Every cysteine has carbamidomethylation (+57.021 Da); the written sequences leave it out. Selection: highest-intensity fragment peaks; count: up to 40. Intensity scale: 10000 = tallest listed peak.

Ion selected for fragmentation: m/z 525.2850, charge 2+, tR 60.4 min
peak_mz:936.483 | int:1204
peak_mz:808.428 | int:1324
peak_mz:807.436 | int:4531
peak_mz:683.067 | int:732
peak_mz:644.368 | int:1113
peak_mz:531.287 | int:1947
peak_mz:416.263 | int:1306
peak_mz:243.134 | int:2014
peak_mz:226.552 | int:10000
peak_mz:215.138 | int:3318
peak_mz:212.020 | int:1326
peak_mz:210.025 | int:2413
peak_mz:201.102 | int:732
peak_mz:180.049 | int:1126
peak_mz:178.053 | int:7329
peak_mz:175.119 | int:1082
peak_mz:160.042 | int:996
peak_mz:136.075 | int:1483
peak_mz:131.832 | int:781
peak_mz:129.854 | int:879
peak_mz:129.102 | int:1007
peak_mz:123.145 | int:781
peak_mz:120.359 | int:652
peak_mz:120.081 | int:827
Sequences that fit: {"LEYLDQLR": "tentative, 50%", "LEYLDQIR": "tentative, 50%"}
I/L variants: identical fragment masses.
Ion assignments for the leading candidate: 807.436 y6+, 215.138 a2+, 243.134 b2+, 531.287 y4+, 136.075 imm. Y, 416.263 y3+, 936.483 y7+, 644.368 y5+, 175.119 y1+

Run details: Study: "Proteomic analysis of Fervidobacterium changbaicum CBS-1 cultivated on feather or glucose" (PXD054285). The sample is from Fervidobacterium changbaicum. Conditions of this sample: strain: CBS-1; genome: CP026721. The sample was digested using trypsin. Measurements were performed with Orbitrap Exploris 480 as the instrument.